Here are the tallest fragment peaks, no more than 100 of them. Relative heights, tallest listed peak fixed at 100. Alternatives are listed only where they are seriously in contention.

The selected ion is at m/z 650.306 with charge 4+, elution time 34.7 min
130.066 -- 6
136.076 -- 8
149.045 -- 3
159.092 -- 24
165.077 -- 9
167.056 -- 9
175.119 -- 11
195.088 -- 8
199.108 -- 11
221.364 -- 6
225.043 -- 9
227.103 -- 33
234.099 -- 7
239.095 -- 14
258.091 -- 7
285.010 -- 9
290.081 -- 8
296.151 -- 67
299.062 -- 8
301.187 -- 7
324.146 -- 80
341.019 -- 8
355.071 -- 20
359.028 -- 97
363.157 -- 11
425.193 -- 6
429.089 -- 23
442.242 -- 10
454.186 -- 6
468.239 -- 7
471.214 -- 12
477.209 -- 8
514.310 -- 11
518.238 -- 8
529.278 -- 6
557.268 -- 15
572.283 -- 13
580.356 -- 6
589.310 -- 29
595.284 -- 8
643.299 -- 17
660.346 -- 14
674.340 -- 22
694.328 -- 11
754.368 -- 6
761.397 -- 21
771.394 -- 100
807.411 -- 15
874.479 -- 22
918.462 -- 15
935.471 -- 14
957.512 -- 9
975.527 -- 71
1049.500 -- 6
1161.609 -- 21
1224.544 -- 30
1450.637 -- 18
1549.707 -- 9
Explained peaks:
y3 +PGK 301.187
y5 +GR 514.310
y6 +C(cam) 674.340
y7 +P 771.394
y8 +F 918.462
y9 +M 1049.500
b4 442.242
b5 +D 557.268
b6 +H 694.328
b7 +L 807.411
b8 +Q 935.471
b8 2+ 468.239
b10 +C(cam)E 1224.544
b12 +PE 1450.637
b13 +V 1549.707
y7-NH3 754.368
int. PC(cam)GR 471.214
Peptide: RLGDDHLQC(cam)EPEVMFPC(cam)GRPGK
Certainty: 99%
Competing matches: n/a
Modifications: carbamidomethylation on C9 and carbamidomethylation on C17
Calculated mass: 2597.1937 Da
Matched intensity: 29%
Backbone bonds with an ion: 13 of 21
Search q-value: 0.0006
Neutral mass: 2597.195 Da
Order not shown by the fragments: R1-D4, C9-E10, P11-E12, G18-R19, P20-K22

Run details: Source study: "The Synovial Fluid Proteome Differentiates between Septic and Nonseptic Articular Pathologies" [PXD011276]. The origin of the sample is Equus caballus. Protease used: trypsin. Instrument = Q Exactive.